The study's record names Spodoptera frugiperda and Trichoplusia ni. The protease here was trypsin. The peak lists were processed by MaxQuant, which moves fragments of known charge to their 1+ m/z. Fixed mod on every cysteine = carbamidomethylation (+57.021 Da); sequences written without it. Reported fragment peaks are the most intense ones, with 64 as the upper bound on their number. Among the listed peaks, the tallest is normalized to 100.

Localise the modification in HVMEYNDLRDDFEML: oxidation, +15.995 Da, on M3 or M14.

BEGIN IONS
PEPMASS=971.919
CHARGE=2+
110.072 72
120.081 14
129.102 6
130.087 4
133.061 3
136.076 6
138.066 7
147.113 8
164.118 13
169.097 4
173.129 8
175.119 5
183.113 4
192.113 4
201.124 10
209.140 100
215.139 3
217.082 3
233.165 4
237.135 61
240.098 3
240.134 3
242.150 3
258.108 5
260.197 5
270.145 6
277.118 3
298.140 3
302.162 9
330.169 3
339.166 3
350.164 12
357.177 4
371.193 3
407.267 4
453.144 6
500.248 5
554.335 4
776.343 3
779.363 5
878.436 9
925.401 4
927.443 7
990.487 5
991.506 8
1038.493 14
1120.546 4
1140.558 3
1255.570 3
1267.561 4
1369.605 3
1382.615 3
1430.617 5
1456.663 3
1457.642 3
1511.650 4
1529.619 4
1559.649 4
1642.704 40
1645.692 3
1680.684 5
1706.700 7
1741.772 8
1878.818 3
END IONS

When tested against y8 at 1038.493, y11 at 1430.617 and b13 at 1680.684, the placement at M3 holds and the placement at M14 does not. The site is M3, and the peptide is written HVM(ox)EYNDLRDDFEML.

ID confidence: almost certain, 99%
Peak labels:
110.072 → H immonium
120.081 → F immonium
136.076 → Y immonium
209.140 → a2
237.135 → b2
277.118 → internal-FE
500.248 → internal-DLRD
776.343 → b12²⁺
925.401 → y7
1038.493 → y8
1267.561 → y10
1430.617 → y11
1559.649 → y12
1642.704 → y13-CH4SO
1680.684 → b13
1706.700 → y13
1741.772 → y14-CH4SO